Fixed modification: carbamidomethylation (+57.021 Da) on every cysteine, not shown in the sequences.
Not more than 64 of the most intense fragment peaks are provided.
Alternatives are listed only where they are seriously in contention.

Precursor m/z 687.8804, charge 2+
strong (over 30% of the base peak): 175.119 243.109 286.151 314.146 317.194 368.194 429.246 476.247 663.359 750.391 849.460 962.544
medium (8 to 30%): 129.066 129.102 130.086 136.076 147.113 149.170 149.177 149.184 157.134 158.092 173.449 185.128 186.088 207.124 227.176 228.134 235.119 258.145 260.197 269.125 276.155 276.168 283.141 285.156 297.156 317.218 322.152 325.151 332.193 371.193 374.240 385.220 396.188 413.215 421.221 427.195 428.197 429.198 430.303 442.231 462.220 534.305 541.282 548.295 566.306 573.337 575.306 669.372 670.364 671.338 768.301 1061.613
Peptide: AGNAVIVSPHPNAK [very high, 99%]
Elemental formula: C60H99N19O18; Intensity explained: 55%; Cleavages seen: 11 of 13; Neutral mass: 1373.746 Da; Order not shown by the fragments: A1-G2, N12-A13
Peak annotations: 429.246: y4+; 314.146: b4+; 962.544: y9+; 243.109: b3+; 849.460: y8+; 663.359: y6+; 750.391: y7+; 286.151: a4+; 396.188: b5-NH3+; 413.215: b5+; 147.113: y1+; 1061.613: y10+; 129.102: y1-H2O+; 566.306: y5+; 385.220: a5+; 235.119: int PH; 283.141: int PNA; 130.086: y1-NH3+; 322.152: int SPH; 158.092: int NA-CO; 186.088: int NA; 129.066: b2+; 207.124: int PH-CO; 285.156: int NAV; 332.193: y3+; 421.221: int VSPH

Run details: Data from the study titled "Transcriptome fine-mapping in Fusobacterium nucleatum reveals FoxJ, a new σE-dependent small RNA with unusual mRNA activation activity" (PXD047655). Organism of origin: Fusobacterium nucleatum subsp. nucleatum ATCC 23726. Protein digestion was performed with trypsin. Data were collected with HCD fragmentation on Orbitrap Fusion.